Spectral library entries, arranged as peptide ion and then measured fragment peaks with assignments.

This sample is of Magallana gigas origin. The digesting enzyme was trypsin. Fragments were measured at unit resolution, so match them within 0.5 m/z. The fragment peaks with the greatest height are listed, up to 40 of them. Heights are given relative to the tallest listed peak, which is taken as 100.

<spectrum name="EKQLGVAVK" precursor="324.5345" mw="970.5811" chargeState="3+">
<ms2>
  <pt x="129.20" rel="2.6" label="y1-H2O"/>
  <pt x="159.26" rel="7.2"/>
  <pt x="208.79" rel="12.8" label="y4++"/>
  <pt x="227.35" rel="22.4"/>
  <pt x="237.35" rel="8.0" label="y5++"/>
  <pt x="241.21" rel="7.9"/>
  <pt x="246.30" rel="9.3" label="y2"/>
  <pt x="269.87" rel="39.3" label="b5-H2O++"/>
  <pt x="293.90" rel="2.5" label="y6++"/>
  <pt x="295.50" rel="3.8"/>
  <pt x="305.45" rel="100.0"/>
  <pt x="307.34" rel="3.4"/>
  <pt x="312.73" rel="13.5"/>
  <pt x="313.48" rel="4.9"/>
  <pt x="315.84" rel="15.8"/>
  <pt x="317.33" rel="64.6" label="y3"/>
  <pt x="318.40" rel="13.1"/>
  <pt x="354.88" rel="15.5" label="b7-H2O++"/>
  <pt x="356.83" rel="2.4"/>
  <pt x="361.79" rel="3.4"/>
  <pt x="368.26" rel="5.6" label="b3-H2O"/>
  <pt x="369.45" rel="3.2"/>
  <pt x="378.95" rel="2.6"/>
  <pt x="388.54" rel="2.9"/>
  <pt x="394.04" rel="4.2"/>
  <pt x="394.90" rel="4.7"/>
  <pt x="397.96" rel="3.8"/>
  <pt x="399.44" rel="2.5"/>
  <pt x="404.39" rel="3.0"/>
  <pt x="416.32" rel="23.9" label="y4"/>
  <pt x="417.32" rel="4.9" label="y4 13C"/>
  <pt x="420.87" rel="4.7"/>
  <pt x="430.58" rel="5.3"/>
  <pt x="431.34" rel="2.5"/>
  <pt x="473.32" rel="19.0" label="y5"/>
  <pt x="474.29" rel="4.9" label="y5 13C"/>
  <pt x="481.26" rel="7.9"/>
  <pt x="538.25" rel="24.8"/>
  <pt x="539.23" rel="5.7"/>
  <pt x="637.33" rel="5.5"/>
</ms2>
</spectrum>
Chance of being right: 99%

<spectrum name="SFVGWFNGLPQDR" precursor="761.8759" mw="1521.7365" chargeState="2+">
<ms2>
  <pt x="515.26" rel="100.0" label="y4"/>
  <pt x="516.25" rel="24.6" label="y4 13C"/>
  <pt x="549.31" rel="4.6" label="a5"/>
  <pt x="559.29" rel="6.7" label="b5-H2O"/>
  <pt x="577.34" rel="8.9" label="b5"/>
  <pt x="628.37" rel="6.0" label="y5"/>
  <pt x="636.58" rel="4.6"/>
  <pt x="645.07" rel="29.2" label="y11++"/>
  <pt x="662.49" rel="7.3"/>
  <pt x="685.42" rel="12.6" label="y6"/>
  <pt x="686.38" rel="3.8" label="y6 13C"/>
  <pt x="705.62" rel="5.3"/>
  <pt x="724.30" rel="5.4" label="b6"/>
  <pt x="726.83" rel="6.3"/>
  <pt x="727.48" rel="4.5"/>
  <pt x="744.56" rel="14.9"/>
  <pt x="745.49" rel="6.4"/>
  <pt x="750.43" rel="10.4"/>
  <pt x="753.18" rel="25.1" label="p-H2O++"/>
  <pt x="753.97" rel="33.7"/>
  <pt x="799.44" rel="13.1" label="y7"/>
  <pt x="800.51" rel="6.7" label="y7 13C"/>
  <pt x="821.43" rel="4.0" label="b7-NH3"/>
  <pt x="878.45" rel="5.6" label="b8-NH3"/>
  <pt x="895.46" rel="4.7" label="b8"/>
  <pt x="946.53" rel="33.0" label="y8"/>
  <pt x="947.54" rel="16.1" label="y8 13C"/>
  <pt x="961.52" rel="4.4"/>
  <pt x="963.46" rel="5.0"/>
  <pt x="977.58" rel="7.8"/>
  <pt x="990.44" rel="18.9" label="b9-H2O"/>
  <pt x="991.48" rel="27.7" label="b9-NH3"/>
  <pt x="992.51" rel="12.0" label="b9-NH3 13C"/>
  <pt x="1008.49" rel="24.8" label="b9"/>
  <pt x="1009.49" rel="17.5" label="b9 13C"/>
  <pt x="1010.51" rel="4.4"/>
  <pt x="1132.54" rel="4.3" label="y9"/>
  <pt x="1133.59" rel="3.9"/>
  <pt x="1189.59" rel="10.2" label="y10"/>
  <pt x="1190.59" rel="5.8" label="y10 13C"/>
</ms2>
</spectrum>
Chance of being right: 99%

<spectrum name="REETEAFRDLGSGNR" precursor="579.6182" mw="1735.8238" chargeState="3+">
<ms2>
  <pt x="228.13" rel="19.0"/>
  <pt x="490.09" rel="12.3" label="y5"/>
  <pt x="491.21" rel="10.2"/>
  <pt x="515.27" rel="18.6"/>
  <pt x="516.28" rel="9.9"/>
  <pt x="519.33" rel="9.3"/>
  <pt x="529.50" rel="8.3"/>
  <pt x="538.32" rel="7.0"/>
  <pt x="543.30" rel="6.9"/>
  <pt x="546.85" rel="44.3" label="y10++"/>
  <pt x="553.25" rel="21.4"/>
  <pt x="559.14" rel="7.6"/>
  <pt x="559.98" rel="10.8"/>
  <pt x="561.44" rel="21.7"/>
  <pt x="562.23" rel="13.5"/>
  <pt x="564.49" rel="8.3"/>
  <pt x="565.38" rel="6.9"/>
  <pt x="567.88" rel="50.0" label="b9++"/>
  <pt x="568.70" rel="14.3"/>
  <pt x="570.00" rel="22.3"/>
  <pt x="570.89" rel="32.9"/>
  <pt x="574.10" rel="19.3"/>
  <pt x="603.31" rel="14.6" label="y6"/>
  <pt x="645.26" rel="13.2" label="b5"/>
  <pt x="646.22" rel="6.4" label="b5 13C"/>
  <pt x="652.55" rel="6.5"/>
  <pt x="654.26" rel="10.0"/>
  <pt x="661.95" rel="13.0" label="y12++"/>
  <pt x="665.66" rel="6.5"/>
  <pt x="716.29" rel="10.1" label="b6"/>
  <pt x="718.38" rel="9.7" label="y7"/>
  <pt x="726.46" rel="6.8" label="y13++"/>
  <pt x="745.57" rel="31.2"/>
  <pt x="746.41" rel="6.7"/>
  <pt x="782.03" rel="24.6" label="b14++ or y14-H2O++"/>
  <pt x="783.16" rel="18.9"/>
  <pt x="791.04" rel="16.3" label="y14++"/>
  <pt x="839.55" rel="11.3"/>
  <pt x="930.37" rel="100.0"/>
  <pt x="931.37" rel="38.1"/>
</ms2>
</spectrum>
Chance of being right: 90%

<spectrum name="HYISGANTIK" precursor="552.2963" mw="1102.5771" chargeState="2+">
<ms2>
  <pt x="228.15" rel="5.5"/>
  <pt x="273.24" rel="18.1" label="a2"/>
  <pt x="301.23" rel="47.4" label="b2"/>
  <pt x="302.19" rel="5.3"/>
  <pt x="396.28" rel="16.7" label="b3-H2O"/>
  <pt x="397.29" rel="3.2" label="b3-H2O 13C"/>
  <pt x="414.08" rel="15.2" label="b3"/>
  <pt x="422.92" rel="8.4" label="b8++"/>
  <pt x="483.37" rel="3.7" label="b4-H2O"/>
  <pt x="516.59" rel="6.6"/>
  <pt x="517.38" rel="15.0"/>
  <pt x="519.14" rel="3.9"/>
  <pt x="520.01" rel="2.8"/>
  <pt x="524.05" rel="2.8"/>
  <pt x="525.03" rel="3.0"/>
  <pt x="526.19" rel="6.5"/>
  <pt x="530.29" rel="3.4" label="a5"/>
  <pt x="530.92" rel="4.2"/>
  <pt x="533.30" rel="6.9"/>
  <pt x="534.39" rel="13.6"/>
  <pt x="535.31" rel="4.1"/>
  <pt x="539.60" rel="3.7"/>
  <pt x="540.42" rel="6.2"/>
  <pt x="542.59" rel="16.0"/>
  <pt x="543.47" rel="60.4" label="p-H2O++"/>
  <pt x="544.28" rel="6.0"/>
  <pt x="545.34" rel="6.0"/>
  <pt x="603.37" rel="6.6" label="y6"/>
  <pt x="639.18" rel="5.8"/>
  <pt x="690.39" rel="35.7" label="y7"/>
  <pt x="691.41" rel="9.4" label="y7 13C"/>
  <pt x="803.48" rel="100.0" label="y8"/>
  <pt x="804.43" rel="29.6" label="y8 13C"/>
  <pt x="826.46" rel="3.9" label="b8-H2O"/>
  <pt x="844.39" rel="6.4" label="b8"/>
  <pt x="845.40" rel="3.0" label="b8 13C"/>
  <pt x="957.43" rel="5.5" label="b9"/>
  <pt x="958.44" rel="2.8" label="b9 13C"/>
  <pt x="966.48" rel="32.7" label="y9"/>
  <pt x="967.48" rel="15.0" label="y9 13C"/>
</ms2>
</spectrum>
Chance of being right: 99%